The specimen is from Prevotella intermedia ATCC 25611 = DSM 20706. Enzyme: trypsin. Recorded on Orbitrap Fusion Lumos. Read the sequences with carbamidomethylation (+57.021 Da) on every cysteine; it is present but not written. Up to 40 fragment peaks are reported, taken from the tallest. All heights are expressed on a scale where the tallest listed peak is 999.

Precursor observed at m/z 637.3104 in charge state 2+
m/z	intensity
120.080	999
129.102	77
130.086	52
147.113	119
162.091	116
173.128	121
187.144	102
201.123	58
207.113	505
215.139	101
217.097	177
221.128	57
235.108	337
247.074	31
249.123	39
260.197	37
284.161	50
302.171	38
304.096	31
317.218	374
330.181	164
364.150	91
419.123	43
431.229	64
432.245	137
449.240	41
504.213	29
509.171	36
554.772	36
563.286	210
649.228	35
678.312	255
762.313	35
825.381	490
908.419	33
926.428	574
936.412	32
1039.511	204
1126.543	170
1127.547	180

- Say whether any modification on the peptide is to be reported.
  No.

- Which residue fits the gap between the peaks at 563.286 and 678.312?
  Delta = 115.026; match: aspartate (D) (residue mass 115.027).

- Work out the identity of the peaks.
  147.11 y1; 260.20 y2; 317.22 y3; 432.25 y4; 563.29 y5; 678.31 y6; 825.38 y7; 926.43 y8; 1039.51 y9; 1126.54 y10; 235.11 b2; 449.24 b4; 129.10 y1-18; 130.09 y1-17; 908.42 y8-18; 554.77 y10-18^2+; 217.10 b2-18; 330.18 b3-18; 431.23 b4-18; 207.11 a2; 173.13 int(SL-28); 187.14 int(LT-28); 201.12 int(SL); 215.14 int(LT); 221.13 int(TF-28); 247.07 int(DM); 249.12 int(TF); 284.16 int(SLT-18); 302.17 int(SLT); 304.10 int(MDG); 364.15 int(TFD); 419.12 int(DMDG); 509.17 int(FDMD); 120.08 imm F; 1127.55 y10 isotope

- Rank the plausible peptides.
  FSLTFDMDGLK, confident

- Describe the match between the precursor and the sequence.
  Calculation gives m/z 637.3103, hence an error of +0.2 ppm.

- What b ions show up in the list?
  b2 and b4.

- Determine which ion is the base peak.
  That peak, m/z 120.080, is imm F: the immonium ion of phenylalanine.